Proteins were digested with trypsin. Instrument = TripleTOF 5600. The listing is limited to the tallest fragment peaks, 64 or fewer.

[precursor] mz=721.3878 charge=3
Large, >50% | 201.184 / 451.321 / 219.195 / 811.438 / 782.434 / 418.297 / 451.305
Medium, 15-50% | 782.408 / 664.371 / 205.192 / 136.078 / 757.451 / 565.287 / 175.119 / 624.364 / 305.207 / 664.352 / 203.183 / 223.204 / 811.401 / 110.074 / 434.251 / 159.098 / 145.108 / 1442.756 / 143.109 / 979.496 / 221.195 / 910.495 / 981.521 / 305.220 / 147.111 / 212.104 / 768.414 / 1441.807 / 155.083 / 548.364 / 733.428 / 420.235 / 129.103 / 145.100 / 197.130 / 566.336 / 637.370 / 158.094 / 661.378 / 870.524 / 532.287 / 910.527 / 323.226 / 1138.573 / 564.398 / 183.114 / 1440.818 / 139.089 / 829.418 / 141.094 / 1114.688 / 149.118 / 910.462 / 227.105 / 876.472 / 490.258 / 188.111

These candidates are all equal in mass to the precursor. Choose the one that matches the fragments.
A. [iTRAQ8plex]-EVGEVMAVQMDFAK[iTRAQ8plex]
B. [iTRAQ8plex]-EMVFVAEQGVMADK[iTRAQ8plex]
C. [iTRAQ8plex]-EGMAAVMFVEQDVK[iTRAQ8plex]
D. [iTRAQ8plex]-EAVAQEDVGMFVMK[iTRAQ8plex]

The answer is B.

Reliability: probable, 90%
Assigned peaks: 305.207 = intact tag; 434.251 = b1; 451.321 = y1; 565.287 = b2; 566.336 = y2; 637.370 = y3; 664.371 = b3; 768.414 = y4; 811.438 = b4; 910.495 = b5; 981.521 = b6